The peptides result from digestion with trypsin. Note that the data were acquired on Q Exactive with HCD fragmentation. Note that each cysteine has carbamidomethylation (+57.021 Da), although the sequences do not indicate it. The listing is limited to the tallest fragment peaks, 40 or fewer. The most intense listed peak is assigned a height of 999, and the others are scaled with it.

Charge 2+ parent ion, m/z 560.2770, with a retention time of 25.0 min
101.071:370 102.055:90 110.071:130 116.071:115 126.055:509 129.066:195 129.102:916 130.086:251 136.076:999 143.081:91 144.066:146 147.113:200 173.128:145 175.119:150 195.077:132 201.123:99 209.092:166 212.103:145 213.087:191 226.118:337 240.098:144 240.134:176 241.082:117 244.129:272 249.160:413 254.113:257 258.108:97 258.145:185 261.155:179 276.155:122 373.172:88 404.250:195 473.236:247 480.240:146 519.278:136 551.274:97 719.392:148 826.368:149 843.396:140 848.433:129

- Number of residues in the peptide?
  Its length is 9 residues.

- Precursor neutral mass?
  The neutral mass is 1118.539 Da, from (m/z − 1.00728) × 2.

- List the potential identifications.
  YLQQNPDNK
Confidence: 0.99
Not ruled out: none close

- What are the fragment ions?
  147.113: y1; 261.155: y2; 473.236: y4; 843.396: y7; 129.102: y1-H2O; 130.086: y1-NH3; 244.129: y2-NH3; 826.368: y7-NH3; 249.160: a2; 551.274: precursor-H2O++; 101.071: Q immonium; 136.076: Y immonium